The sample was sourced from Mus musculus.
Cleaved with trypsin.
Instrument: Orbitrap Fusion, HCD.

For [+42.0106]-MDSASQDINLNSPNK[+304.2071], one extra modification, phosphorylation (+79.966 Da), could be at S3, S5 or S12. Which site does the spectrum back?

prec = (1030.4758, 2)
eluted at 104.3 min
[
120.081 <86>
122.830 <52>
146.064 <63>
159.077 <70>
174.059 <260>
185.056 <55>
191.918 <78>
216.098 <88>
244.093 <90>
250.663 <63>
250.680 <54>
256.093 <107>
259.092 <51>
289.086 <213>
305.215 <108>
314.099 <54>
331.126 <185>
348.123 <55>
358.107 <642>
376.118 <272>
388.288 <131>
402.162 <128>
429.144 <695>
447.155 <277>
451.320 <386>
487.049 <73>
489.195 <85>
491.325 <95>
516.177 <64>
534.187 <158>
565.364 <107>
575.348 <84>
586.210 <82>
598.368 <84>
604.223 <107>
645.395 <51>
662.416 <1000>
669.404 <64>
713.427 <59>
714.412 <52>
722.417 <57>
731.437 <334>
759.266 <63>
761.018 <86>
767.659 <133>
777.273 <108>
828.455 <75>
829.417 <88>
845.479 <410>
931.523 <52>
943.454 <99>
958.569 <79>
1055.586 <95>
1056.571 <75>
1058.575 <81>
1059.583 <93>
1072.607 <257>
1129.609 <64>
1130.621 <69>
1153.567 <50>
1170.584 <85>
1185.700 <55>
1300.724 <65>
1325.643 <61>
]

Looking at b5 at 534.187, b7 at 777.273 and y5 at 943.454, the match is with S12, not with S5. Ion(s) b3 at 376.118, b4 at 447.155 and b5 at 534.187: match for S12, no match for S3. S12 is the modified position, so the peptide reads [+42.0106]-MDSASQDINLNS[+79.9663]PNK[+304.2071].

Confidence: 99%
Matched peaks:
451.32  y1 +K[+304.2071]
565.36  y2 +N
662.42  y3 +P
829.42  y4 +S[+79.9663]
943.45  y5 +N
1170.58  y7 +NL
174.06  b1 +[+42.0106]-M
289.09  b2 +D
376.12  b3 +S
447.16  b4 +A
534.19  b5 +S
777.27  b7 +QD
645.40  y3-17
731.44  y4-98
845.48  y5-98
958.57  y6-98
1072.61  y7-98
1153.57  y7-17
1185.70  y8-98
1300.72  y9-98
358.11  b3-18
429.14  b4-18
516.18  b5-18
759.27  b7-18
146.06  a1
348.12  a3
159.08  SA internal
216.10  SQ internal
244.09  QD internal
331.13  SQD internal
402.16  ASQD internal
305.22  cleaved tag